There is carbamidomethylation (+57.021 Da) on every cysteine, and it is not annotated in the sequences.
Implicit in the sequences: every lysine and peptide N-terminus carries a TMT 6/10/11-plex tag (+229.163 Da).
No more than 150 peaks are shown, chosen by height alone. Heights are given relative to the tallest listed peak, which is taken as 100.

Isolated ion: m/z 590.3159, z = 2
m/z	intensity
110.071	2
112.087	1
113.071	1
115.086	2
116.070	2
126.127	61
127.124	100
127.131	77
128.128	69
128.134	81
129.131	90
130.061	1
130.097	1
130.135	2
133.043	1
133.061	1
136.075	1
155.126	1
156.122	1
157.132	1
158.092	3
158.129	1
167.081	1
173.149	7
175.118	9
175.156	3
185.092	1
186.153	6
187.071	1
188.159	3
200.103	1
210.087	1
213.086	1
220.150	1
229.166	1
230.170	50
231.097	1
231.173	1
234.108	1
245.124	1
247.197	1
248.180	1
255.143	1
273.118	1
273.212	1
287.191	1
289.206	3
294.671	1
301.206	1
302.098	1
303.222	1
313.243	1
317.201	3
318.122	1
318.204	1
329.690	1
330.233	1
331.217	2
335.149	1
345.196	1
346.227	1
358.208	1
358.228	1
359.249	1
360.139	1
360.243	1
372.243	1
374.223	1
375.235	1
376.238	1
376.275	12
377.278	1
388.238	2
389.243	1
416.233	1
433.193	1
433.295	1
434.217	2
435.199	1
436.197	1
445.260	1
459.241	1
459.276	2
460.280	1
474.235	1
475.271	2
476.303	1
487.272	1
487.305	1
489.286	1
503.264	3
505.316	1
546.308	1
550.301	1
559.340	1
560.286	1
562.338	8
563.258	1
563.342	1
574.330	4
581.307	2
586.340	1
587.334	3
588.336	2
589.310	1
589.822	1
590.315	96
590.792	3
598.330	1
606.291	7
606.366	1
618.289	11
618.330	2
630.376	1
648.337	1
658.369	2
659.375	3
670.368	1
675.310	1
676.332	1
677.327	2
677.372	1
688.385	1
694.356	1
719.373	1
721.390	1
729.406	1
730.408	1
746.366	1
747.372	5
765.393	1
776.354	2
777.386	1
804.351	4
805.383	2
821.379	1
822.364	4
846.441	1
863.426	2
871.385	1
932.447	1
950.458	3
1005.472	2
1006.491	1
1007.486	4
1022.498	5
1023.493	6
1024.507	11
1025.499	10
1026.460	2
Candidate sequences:
- SGEDGEK: 0.99
Chemical formula: C43[13C]8H84N10[15N]2O19; Theoretical neutral mass: 1178.6185 Da; Error: -1.0 ppm; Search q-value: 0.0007; Source protein: Matrin-3 (MATR3, P43243); Protein positions: 631-637; Protein's organism: Homo sapiens
Annotation: {"126.127": "reporter ion", "127.124": "reporter ion", "127.131": "reporter ion", "128.128": "reporter ion", "128.134": "reporter ion", "129.131": "reporter ion", "130.135": "reporter ion", "230.170": "tag ion", "231.173": "tag ion+i", "289.206": "a1", "302.098": "int GED", "317.201": "b1", "318.204": "b1+i", "346.227": "a2", "359.249": "y1-NH3", "374.223": "b2", "376.275": "y1", "377.278": "y1+i", "475.271": "a3", "487.305": "y2-H2O", "503.264": "b3", "505.316": "y2", "562.338": "y3", "563.342": "y3+i", "581.307": "precursor-H2O^2", "590.315": "precursor^2", "618.289": "b4", "675.310": "b5", "776.354": "a6", "804.351": "b6", "863.426": "y6"}

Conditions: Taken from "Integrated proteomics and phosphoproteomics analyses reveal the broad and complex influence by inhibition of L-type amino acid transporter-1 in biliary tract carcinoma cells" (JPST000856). Source species: Homo sapiens. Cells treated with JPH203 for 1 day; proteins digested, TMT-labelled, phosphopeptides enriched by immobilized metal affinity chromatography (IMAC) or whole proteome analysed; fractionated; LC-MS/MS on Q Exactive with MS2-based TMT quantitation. Sample details: strain: KKU-055; material: biliary tract cancer cells; extract: whole proteome. Proteolysis: trypsin. The instrument was Q Exactive.